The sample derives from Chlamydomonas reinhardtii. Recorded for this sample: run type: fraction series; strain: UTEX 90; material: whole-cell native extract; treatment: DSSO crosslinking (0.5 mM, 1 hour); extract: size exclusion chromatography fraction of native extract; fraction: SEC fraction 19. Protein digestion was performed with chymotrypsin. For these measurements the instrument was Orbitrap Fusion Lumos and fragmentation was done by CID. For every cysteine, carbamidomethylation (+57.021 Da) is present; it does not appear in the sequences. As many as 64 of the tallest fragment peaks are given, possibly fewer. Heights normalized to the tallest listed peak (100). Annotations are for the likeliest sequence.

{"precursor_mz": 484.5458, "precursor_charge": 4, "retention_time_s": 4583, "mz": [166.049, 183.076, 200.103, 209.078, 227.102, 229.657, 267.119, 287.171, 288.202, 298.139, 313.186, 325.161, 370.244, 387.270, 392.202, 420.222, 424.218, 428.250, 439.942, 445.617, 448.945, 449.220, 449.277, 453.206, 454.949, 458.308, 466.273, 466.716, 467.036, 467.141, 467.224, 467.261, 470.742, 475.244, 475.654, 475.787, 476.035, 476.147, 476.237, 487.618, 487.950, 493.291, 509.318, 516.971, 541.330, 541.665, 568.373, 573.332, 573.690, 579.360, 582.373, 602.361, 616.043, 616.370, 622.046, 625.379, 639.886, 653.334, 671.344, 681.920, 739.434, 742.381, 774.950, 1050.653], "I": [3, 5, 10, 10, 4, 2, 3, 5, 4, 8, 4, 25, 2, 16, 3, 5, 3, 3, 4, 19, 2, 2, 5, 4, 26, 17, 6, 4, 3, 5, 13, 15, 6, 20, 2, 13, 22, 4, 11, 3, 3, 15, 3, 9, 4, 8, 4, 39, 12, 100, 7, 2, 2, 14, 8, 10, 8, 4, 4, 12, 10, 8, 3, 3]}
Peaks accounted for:
- y2+, 288.202
- y3+, 387.270
- y4+, 458.308
- y4++, 229.657
- y5+, 573.332
- y5++, 287.171
- y13+++, 509.318
- y14+++, 541.665
- y15+++, 579.360
- y16+++, 622.046
- b2+, 200.103
- b3+, 313.186
- b11++, 625.379
- b12++, 681.920
- b12+++, 454.949
- b13++, 739.434
- b13+++, 493.291
- b14++, 774.950
- b14+++, 516.971
- y3-NH3+, 370.244
- b2-NH3+, 183.076
- b11-H2O++, 616.370
Shortlist:
  AQLPLEKKVELLDAVRL (99%)
Modifications: none
Elemental formula: C88H155N23O25
Calculated mass: 1934.1564 Da
Precursor mass error: -1.2 ppm
Matched intensity: 53%
Cleavages seen: 9 of 16
Protein: Aldehyde dehydrogenase domain-containing protein (CHLRE_12g501050v5, A0A2K3D385)
Observed mass: 1934.154 Da
Order not fixed by the main ion series: L5-L11, R16-L17